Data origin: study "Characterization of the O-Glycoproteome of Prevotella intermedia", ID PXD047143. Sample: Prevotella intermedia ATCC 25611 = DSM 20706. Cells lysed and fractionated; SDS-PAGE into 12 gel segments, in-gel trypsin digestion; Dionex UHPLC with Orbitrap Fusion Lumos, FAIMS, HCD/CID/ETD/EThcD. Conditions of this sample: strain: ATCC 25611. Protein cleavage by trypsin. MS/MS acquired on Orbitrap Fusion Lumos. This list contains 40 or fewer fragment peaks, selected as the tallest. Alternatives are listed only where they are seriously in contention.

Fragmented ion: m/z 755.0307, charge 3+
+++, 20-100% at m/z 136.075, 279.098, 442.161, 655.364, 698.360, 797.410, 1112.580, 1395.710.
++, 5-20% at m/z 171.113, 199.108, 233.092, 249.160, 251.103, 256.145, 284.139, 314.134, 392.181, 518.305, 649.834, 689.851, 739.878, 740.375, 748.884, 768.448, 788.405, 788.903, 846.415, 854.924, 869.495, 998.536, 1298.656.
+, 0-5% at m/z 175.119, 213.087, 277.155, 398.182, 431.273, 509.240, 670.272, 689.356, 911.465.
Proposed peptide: YDYIDPTPWNETIHSGKAR
Probability correct: 99%
Modifications: none; Cleavages seen: 15 of 18; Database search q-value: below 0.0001; Observed mass: 2262.070 Da
Fragment assignments:
immonium Y 136.075
PT-CO internal 171.113
y1 175.119
PT internal 199.108
DP internal 213.087
YI-CO internal 249.160
a2 251.103
PW-CO internal 256.145
YI internal 277.155
b2 279.098
PW internal 284.139
DPT internal 314.134
DYI internal 392.181
PWN internal 398.182
y4 431.273
b3 442.161
y5 518.305
y11 2+ 649.834
y6 655.364
b5 670.272
y12-H2O 2+ 689.356
y12-NH3 2+ 689.851
y12 2+ 698.360
y13-H2O 2+ 739.878
y13-NH3 2+ 740.375
y13 2+ 748.884
y7 768.448
y14-H2O 2+ 788.405
y14-NH3 2+ 788.903
y14 2+ 797.410
y15-NH3 2+ 846.415
y15 2+ 854.924
y8 869.495
y16 2+ 911.465
y9 998.536
y10 1112.580
y11 1298.656
y12 1395.710